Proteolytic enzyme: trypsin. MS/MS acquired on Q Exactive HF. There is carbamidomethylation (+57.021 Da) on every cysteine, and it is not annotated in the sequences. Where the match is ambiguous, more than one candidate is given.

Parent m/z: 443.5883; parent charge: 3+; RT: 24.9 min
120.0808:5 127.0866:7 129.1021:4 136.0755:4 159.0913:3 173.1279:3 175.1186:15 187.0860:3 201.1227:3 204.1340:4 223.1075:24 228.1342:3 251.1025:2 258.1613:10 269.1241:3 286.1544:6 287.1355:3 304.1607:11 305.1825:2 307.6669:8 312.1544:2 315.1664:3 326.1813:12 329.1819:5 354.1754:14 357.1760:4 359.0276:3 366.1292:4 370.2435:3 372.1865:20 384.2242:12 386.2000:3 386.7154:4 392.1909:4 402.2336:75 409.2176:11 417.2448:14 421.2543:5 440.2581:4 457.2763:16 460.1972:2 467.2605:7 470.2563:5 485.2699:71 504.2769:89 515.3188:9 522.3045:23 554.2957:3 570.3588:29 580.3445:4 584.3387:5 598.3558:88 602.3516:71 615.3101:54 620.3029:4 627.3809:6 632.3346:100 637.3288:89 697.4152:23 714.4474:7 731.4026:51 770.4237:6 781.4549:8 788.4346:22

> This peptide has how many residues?
A total of 12 residues.

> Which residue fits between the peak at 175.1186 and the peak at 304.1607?
Delta = 129.0421; match: glutamate (E) (residue mass 129.0426).

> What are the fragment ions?
120.0808 = b_3-H2O 2+ | 173.1279 = SL-CO internal | 175.1186 = y_1 | 201.1227 = SL internal | 228.1342 = VQ internal | 287.1355 = y_2-NH3 | 304.1607 = y_2 | 307.6669 = y_5-H2O 2+ | 315.1664 = VQS internal | 329.1819 = QSL internal | 354.1754 = b_4-H2O | 357.1760 = GADI internal | 372.1865 = b_4 | 417.2448 = y_3 | 457.2763 = a_5 | 467.2605 = b_5-H2O | 485.2699 = b_5 | 504.2769 = y_4 | 570.3588 = a_6 | 580.3445 = b_6-H2O | 598.3558 = b_6 | 615.3101 = y_5-NH3 | 632.3346 = y_5 | 731.4026 = y_6

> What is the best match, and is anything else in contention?
KGADILVQSLER (prob. 99%)
Likely co-fragmented peptide: VWSLPTGK, charge 2, m/z 444.25; its peaks: 204.1340 = y_2 | 286.1544 = b_2 | 305.1825 = y_3 | 402.2336 = y_4 | 515.3188 = y_5 | 602.3516 = y_6